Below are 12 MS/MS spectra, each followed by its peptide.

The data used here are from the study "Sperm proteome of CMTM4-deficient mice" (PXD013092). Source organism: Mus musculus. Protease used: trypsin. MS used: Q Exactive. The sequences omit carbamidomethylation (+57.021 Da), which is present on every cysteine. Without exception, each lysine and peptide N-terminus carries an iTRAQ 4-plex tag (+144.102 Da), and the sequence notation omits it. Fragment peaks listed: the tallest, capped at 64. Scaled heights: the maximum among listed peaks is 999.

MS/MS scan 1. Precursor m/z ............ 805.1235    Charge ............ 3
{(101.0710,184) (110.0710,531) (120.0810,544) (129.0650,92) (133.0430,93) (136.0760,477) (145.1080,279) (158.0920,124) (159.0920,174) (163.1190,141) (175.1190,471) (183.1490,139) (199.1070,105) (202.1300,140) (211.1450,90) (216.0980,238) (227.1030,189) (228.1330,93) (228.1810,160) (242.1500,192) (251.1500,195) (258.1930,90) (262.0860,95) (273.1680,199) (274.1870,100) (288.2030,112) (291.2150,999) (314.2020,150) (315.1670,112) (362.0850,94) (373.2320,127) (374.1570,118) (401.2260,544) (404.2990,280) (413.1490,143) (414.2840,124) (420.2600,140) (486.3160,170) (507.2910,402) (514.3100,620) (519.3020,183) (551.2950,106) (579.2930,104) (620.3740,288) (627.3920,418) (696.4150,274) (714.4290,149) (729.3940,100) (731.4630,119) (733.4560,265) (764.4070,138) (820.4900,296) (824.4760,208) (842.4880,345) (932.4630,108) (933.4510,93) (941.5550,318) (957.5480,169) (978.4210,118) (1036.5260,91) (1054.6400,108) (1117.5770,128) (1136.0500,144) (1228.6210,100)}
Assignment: GAQLLSQVLLQCHSLLSEK as its M+1 isotope
Est. probability: 99%
Theoretical neutral mass: 2411.3450 Da | From protein: MMS19 nucleotide excision repair protein homolog (Mms19, Q9D071) | Location: 69-87 | Protein's organism: Mus musculus | Neutral mass: 2412.349 Da (M+1 peak)
Interpreted peaks: [(101.07, "imm(Q)"), (110.07, "imm(H)"), (133.04, "imm(C(cam))"), (145.11, "tag ion"), (202.13, "b(1)"), (216.10, "int. SQ"), (228.13, "int. QV"), (242.15, "int. QL"), (273.17, "b(2)"), (274.19, "y(1)-17"), (291.22, "y(1)"), (315.17, "int. SQV"), (373.23, "a(3)"), (401.23, "b(3)"), (420.26, "y(2)"), (486.32, "a(4)"), (507.29, "y(3)"), (514.31, "b(4)"), (620.37, "y(4)"), (627.39, "b(5)"), (696.42, "b(6)-18"), (714.43, "b(6)"), (733.46, "y(5)"), (820.49, "y(6)"), (824.48, "b(7)-18"), (842.49, "b(7)"), (941.56, "b(8)"), (957.55, "y(7)"), (1054.64, "b(9)"), (1117.58, "y(8)"), (1228.62, "y(9)-17")]

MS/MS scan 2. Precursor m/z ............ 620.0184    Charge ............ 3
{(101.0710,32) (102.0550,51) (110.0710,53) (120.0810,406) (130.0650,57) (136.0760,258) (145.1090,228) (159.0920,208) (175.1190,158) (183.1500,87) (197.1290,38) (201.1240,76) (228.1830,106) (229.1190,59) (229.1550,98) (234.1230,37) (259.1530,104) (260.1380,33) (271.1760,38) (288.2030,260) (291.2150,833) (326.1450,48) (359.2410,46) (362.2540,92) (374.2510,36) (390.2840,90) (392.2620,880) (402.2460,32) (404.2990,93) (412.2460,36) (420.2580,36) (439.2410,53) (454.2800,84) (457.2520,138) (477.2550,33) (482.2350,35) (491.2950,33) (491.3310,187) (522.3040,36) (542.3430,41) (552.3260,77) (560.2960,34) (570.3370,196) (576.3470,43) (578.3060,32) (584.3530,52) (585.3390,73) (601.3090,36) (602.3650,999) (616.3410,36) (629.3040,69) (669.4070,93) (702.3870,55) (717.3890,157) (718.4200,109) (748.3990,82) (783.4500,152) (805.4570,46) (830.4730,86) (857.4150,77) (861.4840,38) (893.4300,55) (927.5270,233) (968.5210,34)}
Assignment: NPTIVNFPITNVDLR as its M+1 isotope
Est. probability: 99%
Theoretical neutral mass: 1856.0278 Da | From protein: Ubiquitin carboxyl-terminal hydrolase 39 (Usp39, Q3TIX9) | Location: 466-480 | Protein's organism: Mus musculus | Neutral mass: 1857.033 Da (M+1 peak)
Interpreted peaks: [(120.08, "imm(F)"), (145.11, "tag ion"), (175.12, "y(1)"), (259.15, "b(1)"), (271.18, "y(2)-17"), (288.20, "y(2)"), (439.24, "b(3)-18"), (457.25, "b(3)"), (542.34, "a(4)"), (552.33, "b(4)-18"), (570.34, "b(4)"), (616.34, "y(5)"), (669.41, "b(5)"), (717.39, "y(6)"), (783.45, "b(6)"), (830.47, "y(7)"), (927.53, "y(8)")]

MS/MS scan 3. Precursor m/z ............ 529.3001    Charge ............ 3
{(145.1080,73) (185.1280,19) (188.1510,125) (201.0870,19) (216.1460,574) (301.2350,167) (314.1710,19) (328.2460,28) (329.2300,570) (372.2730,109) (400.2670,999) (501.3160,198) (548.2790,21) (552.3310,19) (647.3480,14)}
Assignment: FIFLTTAVTNSAR as its M+1 isotope
Est. probability: 85%
Also possible: something else (prob. 15%)
Theoretical neutral mass: 1583.8793 Da | From protein: Vacuolar protein sorting-associated protein 33B (Vps33b, P59016) | Location: 595-607 | Protein's organism: Mus musculus | Neutral mass: 1584.878 Da (M+1 peak)
Interpreted peaks: [(145.11, "tag ion"), (548.28, "y(5)"), (552.33, "b(3)"), (647.35, "y(6)")]

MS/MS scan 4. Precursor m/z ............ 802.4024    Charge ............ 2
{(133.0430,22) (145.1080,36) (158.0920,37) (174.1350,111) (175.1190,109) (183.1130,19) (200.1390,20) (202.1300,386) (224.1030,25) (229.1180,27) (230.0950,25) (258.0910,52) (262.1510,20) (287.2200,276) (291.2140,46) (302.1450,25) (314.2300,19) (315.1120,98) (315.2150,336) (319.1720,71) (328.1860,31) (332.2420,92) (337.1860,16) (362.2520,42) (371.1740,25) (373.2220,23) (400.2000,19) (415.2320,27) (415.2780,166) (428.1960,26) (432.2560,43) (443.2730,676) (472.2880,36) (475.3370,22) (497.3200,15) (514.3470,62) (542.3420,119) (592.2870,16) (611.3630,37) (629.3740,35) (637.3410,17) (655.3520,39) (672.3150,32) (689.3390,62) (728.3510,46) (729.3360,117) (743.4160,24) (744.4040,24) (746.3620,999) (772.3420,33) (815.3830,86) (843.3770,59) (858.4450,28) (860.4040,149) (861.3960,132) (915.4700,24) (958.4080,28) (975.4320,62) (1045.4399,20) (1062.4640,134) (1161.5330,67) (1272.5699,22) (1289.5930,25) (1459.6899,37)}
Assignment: GIQVSNN(+0.98)GPCLGSR
Est. probability: 90%
Also possible: GIQVSN(+0.98)NGPCLGSR (prob. 5%)
Theoretical neutral mass: 1602.7906 Da | From protein: Long-chain-fatty-acid--CoA ligase 1 (Acsl1, P41216) | Location: 100-113 | Protein's organism: Mus musculus | Neutral mass: 1602.790 Da
Interpreted peaks (best match): [(133.04, "imm(C(cam))"), (145.11, "tag ion"), (158.09, "y(1)-17"), (174.14, "a(1)"), (175.12, "y(1)"), (202.13, "b(1)"), (230.10, "int. PC-28"), (258.09, "int. PC"), (262.15, "y(2)"), (287.22, "a(2)"), (302.15, "y(3)-17"), (315.11, "int. GPC"), (315.22, "b(2)"), (319.17, "y(3)"), (371.17, "int. PCL"), (415.23, "y(4)-17"), (415.28, "a(3)"), (428.20, "int. GPCL"), (432.26, "y(4)"), (443.27, "b(3)"), (514.35, "a(4)"), (542.34, "b(4)"), (592.29, "y(5)"), (611.36, "b(5)-18"), (629.37, "b(5)"), (672.32, "y(6)-17"), (689.34, "y(6)"), (728.35, "y(7)-18"), (729.34, "y(7)-17"), (743.42, "b(6)"), (746.36, "y(7)"), (843.38, "y(8)-18"), (858.45, "b(7)"), (861.40, "y(8)"), (915.47, "b(8)"), (958.41, "y(9)-17"), (975.43, "y(9)"), (1045.44, "y(10)-17"), (1062.46, "y(10)"), (1161.53, "y(11)"), (1272.57, "y(12)-17"), (1289.59, "y(12)")]

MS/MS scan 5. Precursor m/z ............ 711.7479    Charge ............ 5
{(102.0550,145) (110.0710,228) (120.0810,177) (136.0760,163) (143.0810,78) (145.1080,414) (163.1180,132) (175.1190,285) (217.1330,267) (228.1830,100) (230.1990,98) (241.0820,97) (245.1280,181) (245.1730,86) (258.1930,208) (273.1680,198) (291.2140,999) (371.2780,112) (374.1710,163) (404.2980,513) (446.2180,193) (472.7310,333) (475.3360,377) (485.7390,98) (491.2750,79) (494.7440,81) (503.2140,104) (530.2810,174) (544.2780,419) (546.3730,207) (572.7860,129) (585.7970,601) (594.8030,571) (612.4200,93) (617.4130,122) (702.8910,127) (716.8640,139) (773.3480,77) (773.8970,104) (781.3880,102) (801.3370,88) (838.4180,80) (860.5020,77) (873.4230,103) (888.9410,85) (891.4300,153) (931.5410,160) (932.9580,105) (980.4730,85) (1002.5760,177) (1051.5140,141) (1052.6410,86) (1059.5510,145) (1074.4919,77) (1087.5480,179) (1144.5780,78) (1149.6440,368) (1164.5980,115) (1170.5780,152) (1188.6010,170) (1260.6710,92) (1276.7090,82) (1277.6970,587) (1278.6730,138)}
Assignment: SSGREETPVTPFEESTEEEREQEEAAALK as its M+1 isotope
Est. probability: 99%
Theoretical neutral mass: 3552.6947 Da | From protein: Sperm surface protein Sp17 (Spa17, Q62252) | Location: 90-118 | Protein's organism: Mus musculus | Neutral mass: 3553.703 Da (M+1 peak)
Interpreted peaks: [(102.06, "imm(E)"), (120.08, "imm(F)"), (143.08, "int. AA"), (145.11, "tag ion"), (217.13, "int. PF-28"), (245.13, "int. PF"), (291.21, "y(1)"), (374.17, "int. PFE"), (404.30, "y(2)"), (446.22, "b(7)(2+)"), (475.34, "y(3)"), (485.74, "b(8)-18(2+)"), (494.74, "b(8)(2+)"), (503.21, "int. PFEE"), (544.28, "b(9)(2+)"), (546.37, "y(4)"), (585.80, "b(10)-18(2+)"), (594.80, "b(10)(2+)"), (617.41, "y(5)"), (716.86, "b(12)(2+)"), (773.35, "b(6)-17"), (773.90, "y(12)(2+)"), (781.39, "b(13)(2+)"), (838.42, "y(13)(2+)"), (873.42, "b(7)-18"), (888.94, "y(14)(2+)"), (891.43, "b(7)"), (1059.55, "a(9)"), (1087.55, "b(9)"), (1170.58, "b(10)-18"), (1188.60, "b(10)")]

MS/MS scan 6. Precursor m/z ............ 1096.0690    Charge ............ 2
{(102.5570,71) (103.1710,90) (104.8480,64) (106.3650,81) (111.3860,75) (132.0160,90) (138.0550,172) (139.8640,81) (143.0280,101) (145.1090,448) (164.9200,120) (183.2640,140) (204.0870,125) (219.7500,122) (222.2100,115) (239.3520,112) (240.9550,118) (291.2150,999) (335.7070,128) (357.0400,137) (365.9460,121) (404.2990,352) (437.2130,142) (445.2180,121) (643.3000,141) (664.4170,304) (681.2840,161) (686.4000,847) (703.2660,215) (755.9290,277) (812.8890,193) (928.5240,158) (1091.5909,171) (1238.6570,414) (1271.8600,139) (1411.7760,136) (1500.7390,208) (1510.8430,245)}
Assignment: YEEDKFYLEPYLK and a sodium ion in place of a proton (+21.982 Da), position not fixed by the fragments
Est. probability: 90%
From protein: Cytochrome b-c1 complex subunit 7 (Uqcrb, Q9D855) | Location: 84-96 | Protein's organism: Mus musculus | Neutral mass: 2190.123 Da
Interpreted peaks: [(145.11, "tag ion"), (291.22, "y(1)"), (404.30, "y(2)"), (437.21, "b(2)"), (664.42, "y(4)"), (681.28, "b(4)"), (755.93, "y(9)(2+)"), (812.89, "b(10)(2+)"), (928.52, "y(6)"), (1091.59, "y(7)"), (1238.66, "y(8)"), (1510.84, "y(9)")]

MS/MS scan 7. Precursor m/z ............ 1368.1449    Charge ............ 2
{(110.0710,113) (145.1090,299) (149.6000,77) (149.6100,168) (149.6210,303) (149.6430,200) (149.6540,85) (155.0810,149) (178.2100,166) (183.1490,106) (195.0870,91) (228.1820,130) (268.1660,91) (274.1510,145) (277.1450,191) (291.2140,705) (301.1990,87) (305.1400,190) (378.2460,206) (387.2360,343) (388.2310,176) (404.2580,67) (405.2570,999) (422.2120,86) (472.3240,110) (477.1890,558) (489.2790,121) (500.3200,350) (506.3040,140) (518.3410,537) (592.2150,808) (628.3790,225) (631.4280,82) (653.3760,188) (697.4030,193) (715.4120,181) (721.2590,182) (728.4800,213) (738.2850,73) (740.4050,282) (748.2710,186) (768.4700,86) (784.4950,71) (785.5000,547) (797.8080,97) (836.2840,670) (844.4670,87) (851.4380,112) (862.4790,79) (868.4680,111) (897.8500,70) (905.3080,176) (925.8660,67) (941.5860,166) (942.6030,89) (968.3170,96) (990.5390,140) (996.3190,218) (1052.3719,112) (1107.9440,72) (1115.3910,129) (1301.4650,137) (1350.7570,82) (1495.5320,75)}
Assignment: CGDDEDCFTGHGVAQGVGPIINK as its M+1 isotope
Est. probability: 99%
Theoretical neutral mass: 2733.2730 Da | From protein: Sperm acrosome membrane-associated protein 4 (Spaca4, Q80ZQ0) | Location: 41-63 | Protein's organism: Mus musculus | Neutral mass: 2734.275 Da (M+1 peak)
Interpreted peaks: [(110.07, "imm(H)"), (145.11, "tag ion"), (155.08, "int. GP"), (195.09, "int. GH"), (268.17, "int. GPI"), (277.15, "a(1)"), (291.21, "y(1)"), (305.14, "b(1)"), (388.23, "y(2)-17"), (405.26, "y(2)"), (477.19, "b(3)"), (518.34, "y(3)"), (592.22, "b(4)"), (631.43, "y(4)"), (721.26, "b(5)"), (728.48, "y(5)"), (748.27, "b(12)(2+)"), (768.47, "y(6)-17"), (785.50, "y(6)"), (797.81, "b(13)(2+)"), (836.28, "b(6)"), (925.87, "b(16)(2+)"), (941.59, "y(8)"), (968.32, "a(7)"), (996.32, "b(7)"), (1301.47, "b(10)"), (1495.53, "b(12)")]

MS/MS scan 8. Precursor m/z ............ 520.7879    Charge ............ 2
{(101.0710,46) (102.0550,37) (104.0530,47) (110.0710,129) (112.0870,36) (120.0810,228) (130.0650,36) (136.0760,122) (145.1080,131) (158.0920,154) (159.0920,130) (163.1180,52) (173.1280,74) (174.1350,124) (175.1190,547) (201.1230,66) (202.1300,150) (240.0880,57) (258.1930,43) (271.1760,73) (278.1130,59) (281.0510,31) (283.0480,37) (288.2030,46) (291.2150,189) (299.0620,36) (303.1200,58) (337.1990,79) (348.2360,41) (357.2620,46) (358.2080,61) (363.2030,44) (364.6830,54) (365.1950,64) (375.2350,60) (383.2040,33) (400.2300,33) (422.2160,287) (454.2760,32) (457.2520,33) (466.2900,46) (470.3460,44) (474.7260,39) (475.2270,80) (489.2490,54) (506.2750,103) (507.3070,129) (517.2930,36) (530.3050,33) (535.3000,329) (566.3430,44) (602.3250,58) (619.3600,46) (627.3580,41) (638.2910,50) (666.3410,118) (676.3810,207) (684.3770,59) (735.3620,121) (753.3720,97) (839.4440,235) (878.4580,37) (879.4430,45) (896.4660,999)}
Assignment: GYGIMSIR
Est. probability: 99%
Theoretical neutral mass: 1039.5606 Da | From protein: 2-oxoisovalerate dehydrogenase subunit alpha (Bckdha, Q3U3J1) | Location: 291-298 | Protein's organism: Mus musculus | Neutral mass: 1039.561 Da | Cleavage: one end was not made by the enzyme
Interpreted peaks: [(104.05, "imm(M)"), (112.09, "imm(R-17)"), (136.08, "imm(Y)"), (145.11, "tag ion"), (158.09, "y(1)-17"), (173.13, "int. SI-28"), (174.14, "a(1)"), (175.12, "y(1)"), (201.12, "int. SI"), (202.13, "b(1)"), (271.18, "y(2)-17"), (288.20, "y(2)"), (337.20, "a(2)"), (358.21, "y(3)-17"), (365.20, "b(2)"), (375.24, "y(3)"), (422.22, "b(3)"), (489.25, "y(4)-17"), (506.28, "y(4)"), (507.31, "a(4)"), (517.29, "b(4)-18"), (535.30, "b(4)"), (619.36, "y(5)"), (666.34, "b(5)"), (676.38, "y(6)"), (735.36, "b(6)-18"), (753.37, "b(6)"), (839.44, "y(7)")]

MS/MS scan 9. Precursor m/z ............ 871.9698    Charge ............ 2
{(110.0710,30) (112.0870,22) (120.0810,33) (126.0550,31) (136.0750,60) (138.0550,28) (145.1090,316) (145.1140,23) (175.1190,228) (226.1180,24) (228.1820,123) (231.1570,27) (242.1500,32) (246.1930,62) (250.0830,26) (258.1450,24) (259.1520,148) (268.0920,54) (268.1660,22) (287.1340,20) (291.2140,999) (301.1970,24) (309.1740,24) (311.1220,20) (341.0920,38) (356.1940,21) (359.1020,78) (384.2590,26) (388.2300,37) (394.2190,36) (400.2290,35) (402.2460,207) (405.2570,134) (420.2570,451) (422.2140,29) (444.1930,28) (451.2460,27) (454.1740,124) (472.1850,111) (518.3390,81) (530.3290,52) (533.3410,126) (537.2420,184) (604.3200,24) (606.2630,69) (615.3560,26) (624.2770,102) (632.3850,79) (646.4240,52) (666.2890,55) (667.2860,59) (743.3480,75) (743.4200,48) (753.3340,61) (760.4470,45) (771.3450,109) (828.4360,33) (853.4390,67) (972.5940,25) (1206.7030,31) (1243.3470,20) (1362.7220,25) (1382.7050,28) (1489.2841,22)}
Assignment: NYN(+0.98)SFVLQNLNK
Est. probability: 99%
Theoretical neutral mass: 1741.9243 Da | From protein: Calicin (Ccin, Q8CDE2) | Location: 9-20 | Protein's organism: Mus musculus | Neutral mass: 1741.925 Da
Interpreted peaks: [(120.08, "imm(F)"), (136.08, "imm(Y)"), (145.11, "tag ion"), (231.16, "a(1)"), (242.15, "int. LQ"), (259.15, "b(1)"), (291.21, "y(1)"), (356.19, "int. LQN"), (388.23, "y(2)-17"), (394.22, "a(2)"), (405.26, "y(2)"), (422.21, "b(2)"), (518.34, "y(3)"), (537.24, "b(3)"), (606.26, "b(4)-18"), (615.36, "y(4)-17"), (624.28, "b(4)"), (632.39, "y(4)"), (743.35, "a(5)"), (743.42, "y(5)-17"), (753.33, "b(5)-18"), (760.45, "y(5)"), (771.35, "b(5)"), (972.59, "y(7)"), (1206.70, "y(9)")]

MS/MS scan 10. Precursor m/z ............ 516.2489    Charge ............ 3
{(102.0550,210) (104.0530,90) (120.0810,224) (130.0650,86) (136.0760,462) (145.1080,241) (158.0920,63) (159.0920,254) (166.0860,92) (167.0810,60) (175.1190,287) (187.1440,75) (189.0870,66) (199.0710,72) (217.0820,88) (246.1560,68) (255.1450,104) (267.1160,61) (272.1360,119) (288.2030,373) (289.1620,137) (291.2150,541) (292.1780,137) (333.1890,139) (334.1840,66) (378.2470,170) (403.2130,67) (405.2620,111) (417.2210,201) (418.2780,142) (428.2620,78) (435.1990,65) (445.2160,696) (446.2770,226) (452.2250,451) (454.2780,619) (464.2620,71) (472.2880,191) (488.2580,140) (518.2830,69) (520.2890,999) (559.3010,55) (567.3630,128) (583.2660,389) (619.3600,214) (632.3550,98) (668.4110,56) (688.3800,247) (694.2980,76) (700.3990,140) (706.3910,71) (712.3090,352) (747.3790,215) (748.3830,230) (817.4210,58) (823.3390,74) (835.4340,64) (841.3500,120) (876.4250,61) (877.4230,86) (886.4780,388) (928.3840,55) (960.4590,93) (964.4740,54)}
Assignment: FLDVSEEMYNR
Est. probability: 99%
Theoretical neutral mass: 1545.7255 Da | From protein: Isoform 7 of Septin-4 (Septin4, P28661-7) | Location: 494-504 | Protein's organism: Mus musculus | Neutral mass: 1545.725 Da | Cleavage: one end was not made by the enzyme
Interpreted peaks: [(102.06, "imm(E)"), (104.05, "imm(M)"), (120.08, "imm(F)"), (136.08, "imm(Y)"), (145.11, "tag ion"), (158.09, "y(1)-17"), (175.12, "y(1)"), (189.09, "int. SE-28"), (199.07, "int. SE-18"), (217.08, "int. SE"), (272.14, "y(2)-17"), (289.16, "y(2)"), (292.18, "b(1)"), (405.26, "b(2)"), (435.20, "y(3)-17"), (452.23, "y(3)"), (520.29, "b(3)"), (583.27, "y(4)"), (619.36, "b(4)"), (688.38, "b(5)-18"), (694.30, "y(5)-18"), (706.39, "b(5)"), (712.31, "y(5)"), (817.42, "b(6)-18"), (823.34, "y(6)-18"), (835.43, "b(6)"), (841.35, "y(6)"), (928.38, "y(7)"), (964.47, "b(7)")]

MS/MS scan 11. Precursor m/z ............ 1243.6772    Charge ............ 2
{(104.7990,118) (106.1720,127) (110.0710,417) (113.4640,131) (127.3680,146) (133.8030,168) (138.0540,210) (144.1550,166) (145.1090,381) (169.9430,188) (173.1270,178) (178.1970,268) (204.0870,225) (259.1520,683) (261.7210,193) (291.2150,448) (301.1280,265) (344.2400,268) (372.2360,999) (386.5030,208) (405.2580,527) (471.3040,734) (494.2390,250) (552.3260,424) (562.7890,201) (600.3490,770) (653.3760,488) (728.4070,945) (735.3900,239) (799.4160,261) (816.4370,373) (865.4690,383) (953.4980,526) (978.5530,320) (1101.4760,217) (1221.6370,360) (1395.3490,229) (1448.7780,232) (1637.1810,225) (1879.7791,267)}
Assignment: NLVEQHIQDIVVHYTFNK as its M+1 isotope
Est. probability: 99%
Theoretical neutral mass: 2484.3369 Da | From protein: Dolichyl-diphosphooligosaccharide--protein glycosyltransferase subunit 1 (Rpn1, Q91YQ5) | Location: 416-433 | Protein's organism: Mus musculus | Neutral mass: 2485.340 Da (M+1 peak)
Interpreted peaks: [(110.07, "imm(H)"), (145.11, "tag ion"), (259.15, "b(1)"), (291.22, "y(1)"), (301.13, "int. HY"), (344.24, "a(2)"), (372.24, "b(2)"), (405.26, "y(2)"), (471.30, "b(3)"), (494.24, "int. VEQH"), (552.33, "y(3)"), (600.35, "b(4)"), (653.38, "y(4)"), (728.41, "b(5)"), (799.42, "y(5)-17"), (816.44, "y(5)"), (865.47, "b(6)"), (953.50, "y(6)"), (978.55, "b(7)"), (1221.64, "b(9)")]

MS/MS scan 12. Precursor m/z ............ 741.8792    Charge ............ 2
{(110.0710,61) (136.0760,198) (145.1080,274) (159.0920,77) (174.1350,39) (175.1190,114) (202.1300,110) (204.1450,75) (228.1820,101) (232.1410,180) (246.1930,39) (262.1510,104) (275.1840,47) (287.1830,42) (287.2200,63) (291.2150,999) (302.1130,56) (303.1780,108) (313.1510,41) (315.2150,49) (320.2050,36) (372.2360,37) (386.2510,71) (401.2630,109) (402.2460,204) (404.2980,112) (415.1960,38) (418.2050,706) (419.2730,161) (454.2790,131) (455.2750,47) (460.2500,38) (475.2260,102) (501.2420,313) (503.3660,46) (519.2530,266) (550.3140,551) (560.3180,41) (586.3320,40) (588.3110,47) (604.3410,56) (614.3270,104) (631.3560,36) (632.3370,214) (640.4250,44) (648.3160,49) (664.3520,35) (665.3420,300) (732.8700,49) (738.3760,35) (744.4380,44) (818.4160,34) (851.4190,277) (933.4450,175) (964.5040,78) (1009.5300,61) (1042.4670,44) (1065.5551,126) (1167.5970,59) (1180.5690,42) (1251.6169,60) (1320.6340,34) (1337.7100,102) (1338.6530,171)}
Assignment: SADTLWN(+0.98)MQK
Est. probability: 99%
Theoretical neutral mass: 1481.7428 Da | From protein: L-lactate dehydrogenase C chain (Ldhc, P00342) | Location: 319-328 | Protein's organism: Mus musculus | Neutral mass: 1481.744 Da
Interpreted peaks: [(145.11, "tag ion"), (159.09, "imm(W)"), (204.15, "a(1)"), (232.14, "b(1)"), (275.18, "a(2)"), (291.22, "y(1)"), (302.11, "int. WN(+0.98)"), (303.18, "b(2)"), (401.26, "y(2)-18"), (402.25, "y(2)-17"), (415.20, "int. LWN(+0.98)"), (418.21, "b(3)"), (419.27, "y(2)"), (501.24, "b(4)-18"), (519.25, "b(4)"), (550.31, "y(3)"), (604.34, "a(5)"), (614.33, "b(5)-18"), (632.34, "b(5)"), (648.32, "y(4)-17"), (665.34, "y(4)"), (732.87, "precursor-18(2+)"), (818.42, "b(6)"), (851.42, "y(5)"), (933.45, "b(7)"), (964.50, "y(6)"), (1065.56, "y(7)"), (1180.57, "y(8)"), (1251.62, "y(9)")]